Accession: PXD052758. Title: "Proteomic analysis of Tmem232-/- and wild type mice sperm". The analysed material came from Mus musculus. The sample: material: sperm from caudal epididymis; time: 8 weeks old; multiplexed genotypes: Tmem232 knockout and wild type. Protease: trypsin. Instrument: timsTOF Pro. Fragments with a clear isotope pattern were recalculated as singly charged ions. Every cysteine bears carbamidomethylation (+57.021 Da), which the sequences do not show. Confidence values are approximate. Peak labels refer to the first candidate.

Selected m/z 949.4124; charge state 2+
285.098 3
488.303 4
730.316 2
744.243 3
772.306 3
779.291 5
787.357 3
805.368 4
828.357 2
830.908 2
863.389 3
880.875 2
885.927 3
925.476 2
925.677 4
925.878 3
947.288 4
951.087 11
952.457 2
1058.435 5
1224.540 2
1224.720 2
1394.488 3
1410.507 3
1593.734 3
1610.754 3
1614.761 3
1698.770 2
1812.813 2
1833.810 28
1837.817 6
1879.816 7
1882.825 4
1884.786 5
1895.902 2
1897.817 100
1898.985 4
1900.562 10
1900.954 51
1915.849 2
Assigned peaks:
488.303: y4
880.875: y14^2+
285.098: b2
779.291: b6
1410.507: b11
Best hit: HM[+15.9949]SEFMECNLDELVK
P(correct): 70%
Other possibilities: HMSEFM[+15.9949]ECNLDELVK, probability 15%
The peaks do not settle the modification site.
Measured neutral mass: 1896.810 Da